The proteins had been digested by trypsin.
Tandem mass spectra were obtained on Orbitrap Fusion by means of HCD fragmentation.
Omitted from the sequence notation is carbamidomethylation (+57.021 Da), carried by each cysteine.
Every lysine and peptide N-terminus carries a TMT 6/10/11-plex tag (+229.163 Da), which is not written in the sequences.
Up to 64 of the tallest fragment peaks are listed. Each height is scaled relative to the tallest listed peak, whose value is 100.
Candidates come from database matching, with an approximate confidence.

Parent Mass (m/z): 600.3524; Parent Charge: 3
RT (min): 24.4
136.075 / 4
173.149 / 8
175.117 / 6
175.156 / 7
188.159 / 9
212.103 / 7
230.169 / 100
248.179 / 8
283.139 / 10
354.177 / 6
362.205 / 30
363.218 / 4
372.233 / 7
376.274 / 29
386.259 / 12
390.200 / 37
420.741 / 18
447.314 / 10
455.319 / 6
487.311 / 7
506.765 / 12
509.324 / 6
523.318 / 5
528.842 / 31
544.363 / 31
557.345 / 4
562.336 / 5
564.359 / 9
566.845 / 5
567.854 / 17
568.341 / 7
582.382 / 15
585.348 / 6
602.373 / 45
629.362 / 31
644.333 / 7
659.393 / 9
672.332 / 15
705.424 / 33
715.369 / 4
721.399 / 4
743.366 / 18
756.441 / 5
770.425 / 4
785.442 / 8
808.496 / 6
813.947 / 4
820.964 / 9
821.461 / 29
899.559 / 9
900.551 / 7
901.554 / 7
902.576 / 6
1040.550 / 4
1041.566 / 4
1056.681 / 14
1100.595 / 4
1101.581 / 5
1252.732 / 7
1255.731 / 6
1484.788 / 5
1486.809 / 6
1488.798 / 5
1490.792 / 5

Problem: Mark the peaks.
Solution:
376.274 y1
602.373 y3
1056.681 y5
528.842 y5++
564.359 y6++
705.424 y9++
390.200 b1
672.332 b4
743.366 b5
487.311 y2-H2O
585.348 y3-NH3
362.205 a1
644.333 a4
715.369 a5
283.139 int PNA
354.177 int PNAA
230.169 tag ion

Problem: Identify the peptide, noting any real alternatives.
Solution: {"CPNAAPKPEK": "very high, 99%"}